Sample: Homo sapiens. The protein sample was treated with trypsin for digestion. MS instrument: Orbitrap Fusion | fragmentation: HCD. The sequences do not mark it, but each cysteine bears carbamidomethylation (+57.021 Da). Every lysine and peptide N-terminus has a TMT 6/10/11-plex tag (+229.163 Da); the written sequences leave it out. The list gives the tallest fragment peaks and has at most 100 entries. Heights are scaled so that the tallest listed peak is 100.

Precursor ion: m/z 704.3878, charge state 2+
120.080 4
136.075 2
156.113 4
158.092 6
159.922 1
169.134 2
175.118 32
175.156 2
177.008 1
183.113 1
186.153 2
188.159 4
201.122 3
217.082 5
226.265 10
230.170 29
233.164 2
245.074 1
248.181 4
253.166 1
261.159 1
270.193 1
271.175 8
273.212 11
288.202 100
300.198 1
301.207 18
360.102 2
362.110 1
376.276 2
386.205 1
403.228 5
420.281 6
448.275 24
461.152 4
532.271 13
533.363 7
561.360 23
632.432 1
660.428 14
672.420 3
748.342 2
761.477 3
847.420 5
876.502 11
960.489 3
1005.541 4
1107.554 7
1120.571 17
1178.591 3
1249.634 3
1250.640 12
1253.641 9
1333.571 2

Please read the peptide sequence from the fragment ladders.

Precursor m/z = 704.3878, charge = 2+, neutral mass = 1406.761 Da.

Take water plus a proton (19.018) as the start and read the y series from the C-terminus:
y1 175.118: +156.100 = R
y2 288.202: +113.084 = L/I
y3 403.228: +115.026 = D
y4 532.271: +129.043 = E
y6 748.342: +216.071 = a gap that may be D + T, or E + S (this step gives no order)
y7 847.420: +99.078 = V
y8 960.489: +113.069 = L/I
y9 1107.554: +147.065 = F
Final y -> MH+: 300.21 = A with the terminal +229.16

b-ion series, N-terminus onward, starting at 1.007 (a proton):
b1 301.207: +300.200 = A with the terminal +229.16
b2 448.275: +147.068 = F
b3 561.360: +113.085 = L/I
b4 660.428: +99.068 = V
b5 761.477: +101.049 = T
b6 876.502: +115.025 = D
b7 1005.541: +129.039 = E
b8 1120.571: +115.030 = D
MH+ - H2O - last b ion: 269.19 = a gap that may be L/I + R (this step gives no order)

The peptide AFIVTDEDIR is the match, with a theoretical mass of 1406.761 Da. The steps do not tell L from I, so the letters chosen there are not shown by the ladders.

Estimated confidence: almost certain
Annotation: {"120.080": "imm. F", "158.092": "y1-NH3", "175.118": "y1", "183.113": "internal VT-H2O", "201.122": "internal VT", "217.082": "internal TD", "230.170": "intact tag", "233.164": "internal FI-CO", "245.074": "internal DE", "261.159": "internal FI", "270.193": "y2-H2O", "271.175": "y2-NH3", "273.212": "a1", "288.202": "y2", "301.207": "b1", "360.102": "internal DED", "386.205": "y3-NH3", "403.228": "y3", "420.281": "a2", "448.275": "b2", "461.152": "internal TDED", "532.271": "y4", "533.363": "a3", "561.360": "b3", "632.432": "a4", "660.428": "b4", "748.342": "y6", "761.477": "b5", "847.420": "y7", "876.502": "b6", "960.489": "y8", "1005.541": "b7", "1107.554": "y9", "1120.571": "b8"}